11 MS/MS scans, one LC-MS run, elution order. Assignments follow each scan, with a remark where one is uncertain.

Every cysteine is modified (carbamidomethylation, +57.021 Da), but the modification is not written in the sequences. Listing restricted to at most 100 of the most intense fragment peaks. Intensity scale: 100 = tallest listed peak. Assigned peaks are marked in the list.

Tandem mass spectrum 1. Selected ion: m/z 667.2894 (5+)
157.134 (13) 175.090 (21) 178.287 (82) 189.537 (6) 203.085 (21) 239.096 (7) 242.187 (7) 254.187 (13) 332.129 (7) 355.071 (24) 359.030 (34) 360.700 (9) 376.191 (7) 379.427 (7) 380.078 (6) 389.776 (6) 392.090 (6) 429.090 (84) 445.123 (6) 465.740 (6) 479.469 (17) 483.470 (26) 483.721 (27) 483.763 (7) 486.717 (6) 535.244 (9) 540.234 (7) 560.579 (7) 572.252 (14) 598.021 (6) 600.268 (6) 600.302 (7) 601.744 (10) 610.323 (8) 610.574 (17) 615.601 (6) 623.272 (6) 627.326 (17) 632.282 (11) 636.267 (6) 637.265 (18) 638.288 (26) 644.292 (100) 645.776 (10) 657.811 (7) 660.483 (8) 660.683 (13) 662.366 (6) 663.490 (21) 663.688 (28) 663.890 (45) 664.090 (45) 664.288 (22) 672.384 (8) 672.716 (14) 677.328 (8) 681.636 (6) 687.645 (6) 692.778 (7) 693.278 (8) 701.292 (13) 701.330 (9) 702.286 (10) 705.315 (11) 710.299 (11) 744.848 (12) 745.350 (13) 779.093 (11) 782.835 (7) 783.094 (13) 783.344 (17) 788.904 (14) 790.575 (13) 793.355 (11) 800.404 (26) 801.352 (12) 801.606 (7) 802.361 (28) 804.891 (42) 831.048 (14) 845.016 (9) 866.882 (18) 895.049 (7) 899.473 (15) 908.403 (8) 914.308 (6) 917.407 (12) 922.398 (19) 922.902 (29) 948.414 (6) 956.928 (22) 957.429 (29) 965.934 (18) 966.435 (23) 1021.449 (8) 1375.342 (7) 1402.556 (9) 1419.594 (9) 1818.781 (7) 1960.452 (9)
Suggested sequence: no confident match

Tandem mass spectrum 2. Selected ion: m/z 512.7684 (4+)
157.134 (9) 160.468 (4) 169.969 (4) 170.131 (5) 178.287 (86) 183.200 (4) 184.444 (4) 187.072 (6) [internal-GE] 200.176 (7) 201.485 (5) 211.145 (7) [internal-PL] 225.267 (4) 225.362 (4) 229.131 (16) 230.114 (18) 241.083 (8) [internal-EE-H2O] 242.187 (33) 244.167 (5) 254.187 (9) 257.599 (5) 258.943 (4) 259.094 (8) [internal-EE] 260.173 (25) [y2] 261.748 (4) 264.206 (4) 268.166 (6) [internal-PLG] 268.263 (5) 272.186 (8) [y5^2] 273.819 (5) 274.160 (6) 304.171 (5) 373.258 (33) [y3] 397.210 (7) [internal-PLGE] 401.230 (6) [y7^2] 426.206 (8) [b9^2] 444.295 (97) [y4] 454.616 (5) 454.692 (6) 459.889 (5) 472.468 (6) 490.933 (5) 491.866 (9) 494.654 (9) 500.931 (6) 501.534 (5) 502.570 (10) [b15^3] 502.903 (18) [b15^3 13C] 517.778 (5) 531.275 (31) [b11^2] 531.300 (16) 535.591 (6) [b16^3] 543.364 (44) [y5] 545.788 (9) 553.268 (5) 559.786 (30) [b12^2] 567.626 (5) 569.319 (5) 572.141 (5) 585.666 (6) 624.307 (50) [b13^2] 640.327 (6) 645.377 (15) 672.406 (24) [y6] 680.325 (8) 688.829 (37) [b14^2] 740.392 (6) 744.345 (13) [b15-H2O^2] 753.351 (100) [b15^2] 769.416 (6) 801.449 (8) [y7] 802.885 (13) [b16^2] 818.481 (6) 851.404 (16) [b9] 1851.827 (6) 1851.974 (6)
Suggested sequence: AGKEEAHGAPLGEEEVALAR[+14.0157] [0.40]

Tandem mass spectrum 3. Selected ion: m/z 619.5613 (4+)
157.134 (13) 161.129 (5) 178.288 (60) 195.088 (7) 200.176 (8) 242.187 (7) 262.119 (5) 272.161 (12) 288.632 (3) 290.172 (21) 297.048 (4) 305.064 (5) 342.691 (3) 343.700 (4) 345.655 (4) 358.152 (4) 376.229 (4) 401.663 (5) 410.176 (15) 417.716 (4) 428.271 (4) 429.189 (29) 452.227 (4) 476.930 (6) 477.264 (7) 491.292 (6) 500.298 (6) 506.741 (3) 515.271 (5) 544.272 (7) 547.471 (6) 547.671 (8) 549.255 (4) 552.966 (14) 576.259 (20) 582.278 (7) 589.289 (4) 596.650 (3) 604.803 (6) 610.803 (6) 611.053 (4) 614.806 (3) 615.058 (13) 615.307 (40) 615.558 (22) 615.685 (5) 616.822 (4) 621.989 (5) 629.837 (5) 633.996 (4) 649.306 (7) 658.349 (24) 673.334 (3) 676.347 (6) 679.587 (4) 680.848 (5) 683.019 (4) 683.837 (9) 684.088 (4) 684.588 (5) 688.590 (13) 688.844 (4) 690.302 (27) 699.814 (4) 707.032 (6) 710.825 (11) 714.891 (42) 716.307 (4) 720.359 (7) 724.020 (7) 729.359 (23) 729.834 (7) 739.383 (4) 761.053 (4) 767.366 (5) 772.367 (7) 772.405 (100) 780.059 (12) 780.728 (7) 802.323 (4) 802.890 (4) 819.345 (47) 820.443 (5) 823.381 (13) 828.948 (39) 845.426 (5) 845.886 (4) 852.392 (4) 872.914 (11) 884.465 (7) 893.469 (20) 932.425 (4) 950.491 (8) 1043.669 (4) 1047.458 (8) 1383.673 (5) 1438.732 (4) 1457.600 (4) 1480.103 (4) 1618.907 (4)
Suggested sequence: no reliable match

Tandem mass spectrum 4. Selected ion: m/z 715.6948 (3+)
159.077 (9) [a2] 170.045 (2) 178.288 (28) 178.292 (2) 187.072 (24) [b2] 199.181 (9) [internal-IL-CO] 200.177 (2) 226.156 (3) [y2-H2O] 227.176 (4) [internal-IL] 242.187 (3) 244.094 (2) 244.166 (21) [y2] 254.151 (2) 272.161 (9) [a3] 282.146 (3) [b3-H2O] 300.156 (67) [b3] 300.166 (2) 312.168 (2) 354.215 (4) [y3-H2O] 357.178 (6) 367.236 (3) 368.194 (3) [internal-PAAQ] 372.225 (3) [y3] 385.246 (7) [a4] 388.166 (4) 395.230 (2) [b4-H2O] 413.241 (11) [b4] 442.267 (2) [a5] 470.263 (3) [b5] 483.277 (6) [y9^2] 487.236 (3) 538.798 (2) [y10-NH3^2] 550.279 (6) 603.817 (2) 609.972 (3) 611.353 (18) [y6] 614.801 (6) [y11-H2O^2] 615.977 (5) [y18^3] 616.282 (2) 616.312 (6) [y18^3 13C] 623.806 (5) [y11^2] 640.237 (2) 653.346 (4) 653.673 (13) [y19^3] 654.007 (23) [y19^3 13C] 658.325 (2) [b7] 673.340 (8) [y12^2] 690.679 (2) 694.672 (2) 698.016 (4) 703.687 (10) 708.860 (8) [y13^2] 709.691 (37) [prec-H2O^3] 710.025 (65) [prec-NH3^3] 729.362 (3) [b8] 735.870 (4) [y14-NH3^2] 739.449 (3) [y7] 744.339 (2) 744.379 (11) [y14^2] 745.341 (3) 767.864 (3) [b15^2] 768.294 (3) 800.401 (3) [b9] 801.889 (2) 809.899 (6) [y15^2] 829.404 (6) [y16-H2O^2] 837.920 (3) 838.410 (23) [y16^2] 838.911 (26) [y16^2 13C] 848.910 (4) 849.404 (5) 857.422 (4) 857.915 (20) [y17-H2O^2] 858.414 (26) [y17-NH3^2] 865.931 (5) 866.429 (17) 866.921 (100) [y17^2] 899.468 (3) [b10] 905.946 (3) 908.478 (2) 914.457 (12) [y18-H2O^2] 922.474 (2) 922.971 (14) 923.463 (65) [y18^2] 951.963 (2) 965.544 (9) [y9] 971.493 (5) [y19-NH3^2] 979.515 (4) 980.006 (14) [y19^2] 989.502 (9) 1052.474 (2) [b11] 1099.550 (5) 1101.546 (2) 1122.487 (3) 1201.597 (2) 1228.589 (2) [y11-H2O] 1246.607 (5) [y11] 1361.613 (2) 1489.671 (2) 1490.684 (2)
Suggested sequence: GEILGGMAAVEQPEKPAAQPK + an aluminium ion in place of three protons (+23.958 Da) (site open) [0.90]

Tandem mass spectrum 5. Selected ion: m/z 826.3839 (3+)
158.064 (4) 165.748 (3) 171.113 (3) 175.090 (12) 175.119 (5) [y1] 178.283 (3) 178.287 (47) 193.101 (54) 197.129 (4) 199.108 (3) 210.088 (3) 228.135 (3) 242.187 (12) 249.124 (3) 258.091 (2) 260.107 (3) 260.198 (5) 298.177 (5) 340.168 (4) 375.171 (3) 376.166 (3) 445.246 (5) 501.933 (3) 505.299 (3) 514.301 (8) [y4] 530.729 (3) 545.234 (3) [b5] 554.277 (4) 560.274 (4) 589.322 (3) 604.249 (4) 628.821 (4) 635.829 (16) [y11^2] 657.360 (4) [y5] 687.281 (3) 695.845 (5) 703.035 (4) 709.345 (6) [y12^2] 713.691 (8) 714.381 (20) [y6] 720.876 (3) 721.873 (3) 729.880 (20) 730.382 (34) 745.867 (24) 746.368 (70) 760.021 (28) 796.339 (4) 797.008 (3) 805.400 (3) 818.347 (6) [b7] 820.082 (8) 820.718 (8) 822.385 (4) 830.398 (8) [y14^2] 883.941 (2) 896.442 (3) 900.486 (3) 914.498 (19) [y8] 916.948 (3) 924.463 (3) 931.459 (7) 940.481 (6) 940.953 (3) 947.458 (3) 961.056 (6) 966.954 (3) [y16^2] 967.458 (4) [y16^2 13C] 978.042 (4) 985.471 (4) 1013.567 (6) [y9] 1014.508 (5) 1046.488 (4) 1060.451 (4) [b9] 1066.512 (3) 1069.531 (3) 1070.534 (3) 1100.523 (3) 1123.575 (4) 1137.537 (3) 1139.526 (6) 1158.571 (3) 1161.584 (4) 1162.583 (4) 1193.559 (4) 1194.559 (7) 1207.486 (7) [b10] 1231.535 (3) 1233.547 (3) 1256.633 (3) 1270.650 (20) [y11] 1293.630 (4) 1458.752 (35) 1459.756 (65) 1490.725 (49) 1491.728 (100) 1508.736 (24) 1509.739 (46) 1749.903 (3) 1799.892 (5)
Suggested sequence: SNQNTCINQM[+15.9949]PCVSLGE[+14.0157]PVE[+14.0157]R [0.40]

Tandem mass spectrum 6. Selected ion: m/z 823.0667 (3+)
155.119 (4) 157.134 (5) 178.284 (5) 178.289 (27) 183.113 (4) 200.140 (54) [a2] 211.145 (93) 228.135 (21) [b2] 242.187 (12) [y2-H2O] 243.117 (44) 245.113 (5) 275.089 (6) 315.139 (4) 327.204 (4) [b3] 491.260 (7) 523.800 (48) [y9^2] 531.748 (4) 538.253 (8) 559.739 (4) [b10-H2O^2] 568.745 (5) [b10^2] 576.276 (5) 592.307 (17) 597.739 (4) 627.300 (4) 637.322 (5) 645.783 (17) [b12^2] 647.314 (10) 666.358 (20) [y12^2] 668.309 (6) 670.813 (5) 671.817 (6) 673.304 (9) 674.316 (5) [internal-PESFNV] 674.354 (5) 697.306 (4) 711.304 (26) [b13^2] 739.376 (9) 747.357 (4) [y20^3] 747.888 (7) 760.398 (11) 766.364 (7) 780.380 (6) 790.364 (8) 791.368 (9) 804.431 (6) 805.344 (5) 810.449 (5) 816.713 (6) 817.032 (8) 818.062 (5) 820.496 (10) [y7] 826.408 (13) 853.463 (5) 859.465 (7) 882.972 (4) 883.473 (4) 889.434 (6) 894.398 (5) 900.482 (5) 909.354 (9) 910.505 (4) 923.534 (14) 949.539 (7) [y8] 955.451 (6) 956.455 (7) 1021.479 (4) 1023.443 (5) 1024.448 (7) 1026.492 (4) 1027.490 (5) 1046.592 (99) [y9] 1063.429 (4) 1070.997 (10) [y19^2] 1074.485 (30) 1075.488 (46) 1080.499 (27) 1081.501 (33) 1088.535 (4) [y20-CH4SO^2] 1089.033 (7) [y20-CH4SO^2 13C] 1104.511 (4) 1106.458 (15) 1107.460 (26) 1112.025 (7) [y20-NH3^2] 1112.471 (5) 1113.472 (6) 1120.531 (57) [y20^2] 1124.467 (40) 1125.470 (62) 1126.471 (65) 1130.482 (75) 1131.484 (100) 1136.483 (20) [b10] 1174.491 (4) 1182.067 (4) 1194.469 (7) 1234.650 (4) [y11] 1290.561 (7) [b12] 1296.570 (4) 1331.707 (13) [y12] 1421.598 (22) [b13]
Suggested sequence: NIVD[-18.0106]GNHQM[+15.9949]EPGMPESFNVLLK [0.20]; alternatively NIVDGNHQM[+15.9949]E[-18.0106]PGMPESFNVLLK [0.15]

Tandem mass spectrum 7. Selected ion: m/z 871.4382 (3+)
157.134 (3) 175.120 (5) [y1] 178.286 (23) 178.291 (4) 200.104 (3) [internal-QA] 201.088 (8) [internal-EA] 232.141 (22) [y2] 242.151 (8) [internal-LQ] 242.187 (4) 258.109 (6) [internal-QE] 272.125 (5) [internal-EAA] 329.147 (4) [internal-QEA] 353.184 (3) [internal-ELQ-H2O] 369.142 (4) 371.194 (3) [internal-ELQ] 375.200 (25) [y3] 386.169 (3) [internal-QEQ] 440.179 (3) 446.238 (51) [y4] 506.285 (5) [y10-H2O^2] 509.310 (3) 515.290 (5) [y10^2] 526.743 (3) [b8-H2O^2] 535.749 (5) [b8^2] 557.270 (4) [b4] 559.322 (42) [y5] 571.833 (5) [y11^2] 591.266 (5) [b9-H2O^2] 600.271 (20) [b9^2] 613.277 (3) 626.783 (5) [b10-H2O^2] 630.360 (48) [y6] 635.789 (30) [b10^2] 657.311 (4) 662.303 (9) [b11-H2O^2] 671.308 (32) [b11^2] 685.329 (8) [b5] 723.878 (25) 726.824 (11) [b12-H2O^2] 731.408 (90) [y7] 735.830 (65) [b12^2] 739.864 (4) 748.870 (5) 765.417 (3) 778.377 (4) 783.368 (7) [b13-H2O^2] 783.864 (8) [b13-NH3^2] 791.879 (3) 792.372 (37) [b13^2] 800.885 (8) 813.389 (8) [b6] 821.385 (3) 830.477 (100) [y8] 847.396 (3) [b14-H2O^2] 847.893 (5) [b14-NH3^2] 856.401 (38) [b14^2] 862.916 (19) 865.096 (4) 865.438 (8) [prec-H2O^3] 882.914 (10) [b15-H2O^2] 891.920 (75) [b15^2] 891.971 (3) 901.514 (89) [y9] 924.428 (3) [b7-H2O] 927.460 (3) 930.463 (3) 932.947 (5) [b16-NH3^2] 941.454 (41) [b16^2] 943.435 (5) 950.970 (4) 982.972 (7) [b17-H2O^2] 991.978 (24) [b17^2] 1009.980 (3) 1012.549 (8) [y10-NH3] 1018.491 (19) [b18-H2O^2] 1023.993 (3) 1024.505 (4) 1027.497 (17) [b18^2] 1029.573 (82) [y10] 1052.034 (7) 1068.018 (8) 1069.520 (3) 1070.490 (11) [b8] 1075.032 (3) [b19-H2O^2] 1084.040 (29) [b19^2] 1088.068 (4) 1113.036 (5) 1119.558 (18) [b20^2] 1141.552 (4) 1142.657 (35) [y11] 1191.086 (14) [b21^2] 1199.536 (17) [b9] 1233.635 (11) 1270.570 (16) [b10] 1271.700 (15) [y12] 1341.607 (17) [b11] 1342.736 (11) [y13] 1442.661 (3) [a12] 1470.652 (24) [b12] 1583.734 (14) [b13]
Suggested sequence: E[+14.0157]RQEQQEQEAAELQAVTAIAE[+14.0157]GR [0.35]; alternatively ERQE[+14.0157]QQEQEAAELQAVTAIAE[+14.0157]GR [0.35]; alternatively ER[+14.0157]QEQQEQEAAELQAVTAIAE[+14.0157]GR [0.15]

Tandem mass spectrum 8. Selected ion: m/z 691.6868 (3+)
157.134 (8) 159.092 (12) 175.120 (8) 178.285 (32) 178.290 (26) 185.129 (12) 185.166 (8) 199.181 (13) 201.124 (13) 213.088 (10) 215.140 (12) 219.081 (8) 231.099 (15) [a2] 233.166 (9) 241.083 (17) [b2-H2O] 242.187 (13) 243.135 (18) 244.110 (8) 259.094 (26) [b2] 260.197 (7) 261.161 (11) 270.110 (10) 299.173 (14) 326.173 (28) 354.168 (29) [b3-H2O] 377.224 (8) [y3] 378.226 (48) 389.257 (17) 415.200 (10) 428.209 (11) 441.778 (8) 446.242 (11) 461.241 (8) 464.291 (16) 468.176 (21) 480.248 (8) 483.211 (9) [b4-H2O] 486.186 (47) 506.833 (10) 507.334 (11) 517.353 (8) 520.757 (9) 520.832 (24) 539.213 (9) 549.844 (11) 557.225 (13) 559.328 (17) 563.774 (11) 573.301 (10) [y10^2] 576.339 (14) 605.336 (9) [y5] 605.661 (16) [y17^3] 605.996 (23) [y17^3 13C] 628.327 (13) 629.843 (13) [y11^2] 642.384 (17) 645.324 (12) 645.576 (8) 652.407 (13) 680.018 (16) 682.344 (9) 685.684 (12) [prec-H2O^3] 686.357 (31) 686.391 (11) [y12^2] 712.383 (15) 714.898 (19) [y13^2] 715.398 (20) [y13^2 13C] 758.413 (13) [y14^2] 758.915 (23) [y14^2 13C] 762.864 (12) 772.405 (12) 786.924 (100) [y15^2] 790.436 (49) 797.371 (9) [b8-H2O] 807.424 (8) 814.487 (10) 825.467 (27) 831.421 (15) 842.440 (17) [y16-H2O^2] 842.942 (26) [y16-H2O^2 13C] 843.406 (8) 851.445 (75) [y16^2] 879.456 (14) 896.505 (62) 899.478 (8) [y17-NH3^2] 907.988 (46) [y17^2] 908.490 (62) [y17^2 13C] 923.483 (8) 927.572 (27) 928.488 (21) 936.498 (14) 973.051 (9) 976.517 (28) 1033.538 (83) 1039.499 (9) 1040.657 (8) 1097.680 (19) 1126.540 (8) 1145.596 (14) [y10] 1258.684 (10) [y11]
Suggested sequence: EEIEGSGILSKD[-18.0106]DIIDVMK [0.30]; alternatively EEIEGSGILSKDD[-18.0106]IIDVMK [0.30]; alternatively EEIEGSGILS[-18.0106]KDDIIDVMK [0.30]

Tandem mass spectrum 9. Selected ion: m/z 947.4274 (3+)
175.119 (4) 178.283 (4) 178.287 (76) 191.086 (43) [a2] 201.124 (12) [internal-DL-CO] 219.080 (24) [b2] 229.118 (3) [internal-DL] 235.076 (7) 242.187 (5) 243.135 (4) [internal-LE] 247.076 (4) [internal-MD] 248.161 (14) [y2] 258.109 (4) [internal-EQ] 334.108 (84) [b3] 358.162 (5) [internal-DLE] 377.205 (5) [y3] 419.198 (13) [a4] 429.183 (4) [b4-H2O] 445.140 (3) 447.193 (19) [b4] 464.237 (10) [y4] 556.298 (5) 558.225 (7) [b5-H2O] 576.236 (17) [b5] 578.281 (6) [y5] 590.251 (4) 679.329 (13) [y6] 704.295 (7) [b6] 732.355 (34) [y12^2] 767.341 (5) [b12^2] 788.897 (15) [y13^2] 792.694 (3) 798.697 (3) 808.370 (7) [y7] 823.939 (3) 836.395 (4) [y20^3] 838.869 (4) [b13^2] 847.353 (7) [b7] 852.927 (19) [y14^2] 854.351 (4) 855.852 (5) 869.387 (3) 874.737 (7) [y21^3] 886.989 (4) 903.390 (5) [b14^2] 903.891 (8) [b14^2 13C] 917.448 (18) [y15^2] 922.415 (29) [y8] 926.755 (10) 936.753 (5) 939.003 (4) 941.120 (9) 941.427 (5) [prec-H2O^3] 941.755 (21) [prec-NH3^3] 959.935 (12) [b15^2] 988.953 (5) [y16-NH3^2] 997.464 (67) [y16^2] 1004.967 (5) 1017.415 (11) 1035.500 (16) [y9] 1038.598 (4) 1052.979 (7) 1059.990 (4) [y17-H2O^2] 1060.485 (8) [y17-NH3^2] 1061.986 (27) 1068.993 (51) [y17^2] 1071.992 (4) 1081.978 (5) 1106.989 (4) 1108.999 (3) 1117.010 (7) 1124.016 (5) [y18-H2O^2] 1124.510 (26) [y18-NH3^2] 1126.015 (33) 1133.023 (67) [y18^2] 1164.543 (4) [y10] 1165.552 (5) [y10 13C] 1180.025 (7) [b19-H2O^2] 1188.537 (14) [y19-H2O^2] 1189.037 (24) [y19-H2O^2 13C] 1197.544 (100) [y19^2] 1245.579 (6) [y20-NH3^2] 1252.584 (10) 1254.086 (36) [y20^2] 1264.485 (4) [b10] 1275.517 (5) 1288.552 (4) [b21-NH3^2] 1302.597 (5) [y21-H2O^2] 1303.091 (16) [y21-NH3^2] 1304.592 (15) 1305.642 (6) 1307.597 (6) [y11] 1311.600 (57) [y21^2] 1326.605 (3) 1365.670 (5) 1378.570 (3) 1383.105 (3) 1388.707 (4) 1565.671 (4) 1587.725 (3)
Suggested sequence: SMDLEQE[+14.0157]CEQLRE[+14.0157]ELNETNSETK [0.85]

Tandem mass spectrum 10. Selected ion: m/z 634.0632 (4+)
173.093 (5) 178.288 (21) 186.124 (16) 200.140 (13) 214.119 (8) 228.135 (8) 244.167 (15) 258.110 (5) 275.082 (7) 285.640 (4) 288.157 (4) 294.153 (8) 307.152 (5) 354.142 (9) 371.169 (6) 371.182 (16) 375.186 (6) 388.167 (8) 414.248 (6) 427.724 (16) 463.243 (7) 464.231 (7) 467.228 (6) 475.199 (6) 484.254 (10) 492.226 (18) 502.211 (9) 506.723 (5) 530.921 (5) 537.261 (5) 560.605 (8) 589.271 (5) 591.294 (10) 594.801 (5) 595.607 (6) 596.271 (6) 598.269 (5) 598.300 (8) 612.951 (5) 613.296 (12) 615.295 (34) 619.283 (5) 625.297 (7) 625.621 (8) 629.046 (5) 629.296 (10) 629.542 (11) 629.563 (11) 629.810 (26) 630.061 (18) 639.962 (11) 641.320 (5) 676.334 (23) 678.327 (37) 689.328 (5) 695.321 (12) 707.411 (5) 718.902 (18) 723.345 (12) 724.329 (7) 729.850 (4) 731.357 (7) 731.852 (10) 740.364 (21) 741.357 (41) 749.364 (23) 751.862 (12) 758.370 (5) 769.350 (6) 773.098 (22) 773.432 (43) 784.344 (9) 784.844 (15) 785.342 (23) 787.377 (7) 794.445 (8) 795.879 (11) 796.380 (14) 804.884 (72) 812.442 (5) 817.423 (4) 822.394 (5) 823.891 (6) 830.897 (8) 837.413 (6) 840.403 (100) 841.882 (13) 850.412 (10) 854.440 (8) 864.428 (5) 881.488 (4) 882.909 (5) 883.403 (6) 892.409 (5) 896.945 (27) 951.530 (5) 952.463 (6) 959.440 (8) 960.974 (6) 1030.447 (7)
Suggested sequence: unidentified

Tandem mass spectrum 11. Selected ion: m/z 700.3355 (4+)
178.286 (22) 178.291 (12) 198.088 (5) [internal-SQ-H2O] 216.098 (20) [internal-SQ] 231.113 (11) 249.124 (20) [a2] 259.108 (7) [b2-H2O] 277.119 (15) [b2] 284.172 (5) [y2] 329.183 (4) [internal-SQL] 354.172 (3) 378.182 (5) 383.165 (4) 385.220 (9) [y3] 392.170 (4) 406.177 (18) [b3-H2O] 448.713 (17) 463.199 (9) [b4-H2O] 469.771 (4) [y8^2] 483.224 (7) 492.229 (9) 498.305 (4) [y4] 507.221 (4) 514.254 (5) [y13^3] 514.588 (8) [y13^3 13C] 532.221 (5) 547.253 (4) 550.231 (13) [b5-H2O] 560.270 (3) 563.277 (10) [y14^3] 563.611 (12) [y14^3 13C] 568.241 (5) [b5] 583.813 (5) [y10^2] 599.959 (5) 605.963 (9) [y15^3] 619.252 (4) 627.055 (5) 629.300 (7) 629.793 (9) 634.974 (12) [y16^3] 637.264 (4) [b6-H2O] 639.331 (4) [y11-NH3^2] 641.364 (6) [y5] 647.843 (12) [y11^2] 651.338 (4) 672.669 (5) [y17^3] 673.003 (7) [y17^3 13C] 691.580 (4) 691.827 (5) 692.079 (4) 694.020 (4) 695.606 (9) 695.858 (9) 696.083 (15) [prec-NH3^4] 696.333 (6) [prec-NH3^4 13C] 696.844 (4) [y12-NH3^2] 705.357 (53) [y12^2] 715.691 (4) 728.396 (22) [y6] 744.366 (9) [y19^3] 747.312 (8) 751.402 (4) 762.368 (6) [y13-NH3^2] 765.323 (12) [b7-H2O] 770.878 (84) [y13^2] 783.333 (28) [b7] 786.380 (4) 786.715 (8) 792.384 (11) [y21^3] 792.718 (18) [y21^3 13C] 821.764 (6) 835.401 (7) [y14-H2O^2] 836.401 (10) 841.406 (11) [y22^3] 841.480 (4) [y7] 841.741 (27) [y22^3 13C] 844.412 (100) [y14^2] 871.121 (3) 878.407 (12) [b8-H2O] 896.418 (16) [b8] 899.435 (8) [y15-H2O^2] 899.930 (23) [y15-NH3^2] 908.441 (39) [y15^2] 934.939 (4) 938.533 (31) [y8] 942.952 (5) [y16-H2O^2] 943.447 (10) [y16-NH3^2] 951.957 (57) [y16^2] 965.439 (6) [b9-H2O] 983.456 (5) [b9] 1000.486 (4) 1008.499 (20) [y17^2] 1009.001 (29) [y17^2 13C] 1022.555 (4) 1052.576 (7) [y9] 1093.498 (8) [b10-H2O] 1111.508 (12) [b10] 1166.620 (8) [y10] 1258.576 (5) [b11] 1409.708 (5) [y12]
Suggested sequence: EFFGSSQLSQFMDQNNPLSE[+14.0157]ITHK [0.90]

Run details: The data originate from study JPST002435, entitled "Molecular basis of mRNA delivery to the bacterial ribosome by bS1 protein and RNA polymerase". Sample: Escherichia coli. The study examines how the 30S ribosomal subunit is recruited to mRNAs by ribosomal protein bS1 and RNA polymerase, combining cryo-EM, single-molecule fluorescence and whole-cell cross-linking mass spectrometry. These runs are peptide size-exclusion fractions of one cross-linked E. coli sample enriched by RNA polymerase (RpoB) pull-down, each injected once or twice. Sample details: fraction: peptide SEC fraction 8. The protease used was trypsin. Fragmentation by HCD; spectra measured on Orbitrap Fusion Lumos.